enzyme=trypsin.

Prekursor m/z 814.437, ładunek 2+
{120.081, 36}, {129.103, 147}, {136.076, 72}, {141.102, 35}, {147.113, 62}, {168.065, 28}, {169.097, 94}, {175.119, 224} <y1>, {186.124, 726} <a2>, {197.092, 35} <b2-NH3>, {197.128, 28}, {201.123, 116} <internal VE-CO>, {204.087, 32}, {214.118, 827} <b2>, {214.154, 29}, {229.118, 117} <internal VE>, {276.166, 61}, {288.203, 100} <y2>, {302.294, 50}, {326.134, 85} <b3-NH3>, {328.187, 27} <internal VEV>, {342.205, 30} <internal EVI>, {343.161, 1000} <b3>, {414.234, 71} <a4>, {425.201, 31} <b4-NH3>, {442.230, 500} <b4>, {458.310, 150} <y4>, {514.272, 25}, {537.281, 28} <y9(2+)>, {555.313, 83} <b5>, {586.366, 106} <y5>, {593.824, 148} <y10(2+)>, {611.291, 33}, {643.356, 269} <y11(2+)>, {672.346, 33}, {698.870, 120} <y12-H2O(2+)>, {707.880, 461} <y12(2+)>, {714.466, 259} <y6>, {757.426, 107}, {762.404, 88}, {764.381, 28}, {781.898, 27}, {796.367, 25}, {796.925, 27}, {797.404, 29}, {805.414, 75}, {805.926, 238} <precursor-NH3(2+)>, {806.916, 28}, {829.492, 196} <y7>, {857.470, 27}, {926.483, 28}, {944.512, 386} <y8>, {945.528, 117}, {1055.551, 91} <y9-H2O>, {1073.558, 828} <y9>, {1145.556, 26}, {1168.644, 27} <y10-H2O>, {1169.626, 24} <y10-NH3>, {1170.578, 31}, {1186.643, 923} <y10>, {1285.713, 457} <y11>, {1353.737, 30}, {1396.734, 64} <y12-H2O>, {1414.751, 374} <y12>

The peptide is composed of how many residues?
Number of residues: 14.

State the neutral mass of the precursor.
Mass (neutral) 1626.859 Da, computed as (m/z − 1.00728) × 2.

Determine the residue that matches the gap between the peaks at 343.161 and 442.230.
The gap equals 99.069 and corresponds to valine (V), which has a residue mass of 99.068.

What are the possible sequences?
NVEVIEDDKQGIIR (prob. 99%)

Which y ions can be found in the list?
y1, y2, y4, y5, y6, y7, y8, y9, y10, y11 and y12.